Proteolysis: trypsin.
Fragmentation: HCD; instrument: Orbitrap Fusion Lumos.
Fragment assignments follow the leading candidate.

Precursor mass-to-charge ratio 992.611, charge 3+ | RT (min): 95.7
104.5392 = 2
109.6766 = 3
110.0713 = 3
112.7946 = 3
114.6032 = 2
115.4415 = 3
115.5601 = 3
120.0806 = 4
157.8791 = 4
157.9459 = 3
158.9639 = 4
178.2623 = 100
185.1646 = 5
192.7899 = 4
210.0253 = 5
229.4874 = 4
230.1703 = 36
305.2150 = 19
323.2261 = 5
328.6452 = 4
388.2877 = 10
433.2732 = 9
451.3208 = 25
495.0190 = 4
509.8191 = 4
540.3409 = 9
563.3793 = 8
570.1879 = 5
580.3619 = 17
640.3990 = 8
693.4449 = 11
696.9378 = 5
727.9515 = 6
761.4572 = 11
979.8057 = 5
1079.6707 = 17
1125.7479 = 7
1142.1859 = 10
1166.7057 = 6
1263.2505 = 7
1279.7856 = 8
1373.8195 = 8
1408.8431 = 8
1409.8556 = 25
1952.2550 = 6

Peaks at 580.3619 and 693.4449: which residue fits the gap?
The interval measures 113.0830 and matches leucine or isoleucine (L/I), residue mass 113.0841.

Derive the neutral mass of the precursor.
Subtract 1.00728 from the m/z and multiply the result by 3: 2974.811 Da.

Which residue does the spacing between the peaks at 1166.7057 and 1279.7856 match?
Delta = 113.0799; match: leucine or isoleucine (L/I) (residue mass 113.0841).

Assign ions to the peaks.
305.2150 [whole tag], 433.2732 [b_1], 451.3208 [y_1], 540.3409 [b_4++], 563.3793 [y_4++], 580.3619 [y_2], 640.3990 [b_6++], 693.4449 [y_3], 696.9378 [b_7++], 727.9515 [y_7++], 761.4572 [b_8++], 1079.6707 [b_4], 1125.7479 [y_4], 1142.1859 [b_12++], 1166.7057 [b_5], 1263.2505 [b_14++], 1279.7856 [b_6]

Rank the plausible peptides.
[TMTpro]-QK[TMTpro]VDSLLESLEK[TMTpro]IEK[TMTpro] (99%)

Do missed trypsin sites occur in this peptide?
2, after K2 and K12.

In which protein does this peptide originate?
Heterogeneous nuclear ribonucleoproteins C1/C2 (Hnrnpc, Q9Z204), residues 206 to 220.

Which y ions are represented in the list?
y1, y2, y3, y4 and y7.